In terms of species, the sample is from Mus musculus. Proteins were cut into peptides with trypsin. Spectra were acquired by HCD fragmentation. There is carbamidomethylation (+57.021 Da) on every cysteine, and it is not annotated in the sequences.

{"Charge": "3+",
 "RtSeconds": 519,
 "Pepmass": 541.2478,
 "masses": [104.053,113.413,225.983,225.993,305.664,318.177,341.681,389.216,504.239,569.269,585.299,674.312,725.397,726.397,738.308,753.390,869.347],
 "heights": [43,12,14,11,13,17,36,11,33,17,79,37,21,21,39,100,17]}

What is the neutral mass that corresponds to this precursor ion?
Applying (m/z − 1.00728) × 3 yields 1620.722 Da.

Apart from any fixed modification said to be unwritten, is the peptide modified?
Yes. The peptide carries the following: oxidation on M10.

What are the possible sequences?
LGREEPAMSM(+15.99)DANGK (prob. 98%)

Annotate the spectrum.
104.05: immonium M, 318.18: y3, 341.68: b6++, 389.22: y4, 504.24: y5, 585.30: b5, 674.31: y7-CH4SO, 725.40: a7, 738.31: y7, 753.39: b7, 869.35: y8

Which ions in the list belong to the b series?
b5, b6 and b7.

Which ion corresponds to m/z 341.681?
m/z 341.681, ion b6++, the first 6 residues (LGREEP), charge 2+.

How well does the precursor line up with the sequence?
Theoretical m/z 541.2485; mass error -1.2 ppm.

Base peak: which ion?
m/z 753.390 is identified as b7, representing the first 7 residues (LGREEPA), charge 1+.